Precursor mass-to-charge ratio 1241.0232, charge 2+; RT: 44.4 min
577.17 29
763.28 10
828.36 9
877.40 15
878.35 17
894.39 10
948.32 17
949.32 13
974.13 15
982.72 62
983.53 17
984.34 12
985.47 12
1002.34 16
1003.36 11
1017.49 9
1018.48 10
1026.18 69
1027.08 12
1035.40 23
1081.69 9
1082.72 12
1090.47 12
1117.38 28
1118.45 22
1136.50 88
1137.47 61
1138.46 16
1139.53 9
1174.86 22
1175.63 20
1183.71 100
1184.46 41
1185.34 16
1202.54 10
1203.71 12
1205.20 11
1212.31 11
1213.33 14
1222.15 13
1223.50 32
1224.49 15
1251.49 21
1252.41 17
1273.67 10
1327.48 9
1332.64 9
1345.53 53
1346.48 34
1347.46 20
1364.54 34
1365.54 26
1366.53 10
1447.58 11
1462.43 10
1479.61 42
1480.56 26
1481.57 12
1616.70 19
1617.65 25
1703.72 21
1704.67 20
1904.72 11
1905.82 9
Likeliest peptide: DWESPYSHDLDTSANSVGNAC(cam)R, very high
Modified residues: carbamidomethylation on C21
Bond coverage: 15 of 21
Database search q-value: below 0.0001
Precursor neutral mass: 2480.032 Da
Residues the ladder does not order: P5-Y6, S16-V17, G18-R22
Peaks accounted for: 577.17 -> y5, 763.28 -> y7, 877.40 -> y8, 948.32 -> y9, 1035.40 -> y10, 1136.50 -> y11, 1251.49 -> y12, 1364.54 -> y13, 1479.61 -> y14, 1616.70 -> y15, 1703.72 -> y16, 982.72 -> y18^2, 1026.18 -> y19^2, 1090.47 -> y20^2, 1183.71 -> y21^2, 1002.34 -> b8, 1117.38 -> b9, 1345.53 -> b11, 1904.72 -> b17, 1018.48 -> y10-17, 1327.48 -> b11-18, 1202.54 -> a10, 1003.36 -> b8 M+1, 1137.47 -> y11 M+1, 1252.41 -> y12 M+1, 1346.48 -> b11 M+1, 1365.54 -> y13 M+1, 1480.56 -> y14 M+1, 1704.67 -> y16 M+1, 1905.82 -> b17 M+1

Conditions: The sample comes from Mus musculus. Experimental condition: material: pulmonary artery smooth muscle cells; genotype: BMPR2 mutant, PERK conditional knockout; treatment: hypoxia. The protease used was trypsin. MS/MS acquired on Orbitrap Fusion ETD. Fragment masses are of low resolution, good to about 0.5 m/z.